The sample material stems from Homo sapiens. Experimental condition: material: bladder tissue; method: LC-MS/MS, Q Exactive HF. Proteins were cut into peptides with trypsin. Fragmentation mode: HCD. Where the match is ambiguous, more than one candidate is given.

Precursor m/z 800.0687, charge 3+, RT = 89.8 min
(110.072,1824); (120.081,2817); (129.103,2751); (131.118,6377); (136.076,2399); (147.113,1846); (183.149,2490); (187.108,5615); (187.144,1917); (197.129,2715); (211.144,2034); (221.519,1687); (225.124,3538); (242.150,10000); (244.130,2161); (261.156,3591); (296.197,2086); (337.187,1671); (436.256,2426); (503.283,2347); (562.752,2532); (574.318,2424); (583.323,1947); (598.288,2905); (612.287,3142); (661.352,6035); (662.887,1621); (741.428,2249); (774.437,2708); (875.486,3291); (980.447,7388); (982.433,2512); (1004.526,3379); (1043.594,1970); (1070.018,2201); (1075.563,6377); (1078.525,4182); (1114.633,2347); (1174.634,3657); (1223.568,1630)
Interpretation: LQEDTSAHQNVVAETLSALENK via the M+1 peak
Est. probability: 0.90
Mods: none
Chemical formula: C100H165N29O39
Calculated monoisotopic mass: 2396.1819 Da
Share of listed intensity explained: 55%
Bonds covered: 12 of 21
Protein: Centromere protein F (CENPF, P49454)
Organism: Homo sapiens
Neutral mass: 2397.184 Da (M+1 peak)
Annotation: 147.113 y1, 261.156 y2, 503.283 y4, 574.318 y5, 661.352 y6, 774.437 y7, 875.486 y8, 1004.526 y9, 1075.563 y10, 1174.634 y11, 1078.525 y20²⁺, 242.150 b2, 562.752 b10²⁺, 1223.568 b11, 612.287 b11²⁺, 129.103 y1-H2O, 244.130 y2-NH3, 1070.018 y20-NH3²⁺, 225.124 b2-NH3, 110.072 H immonium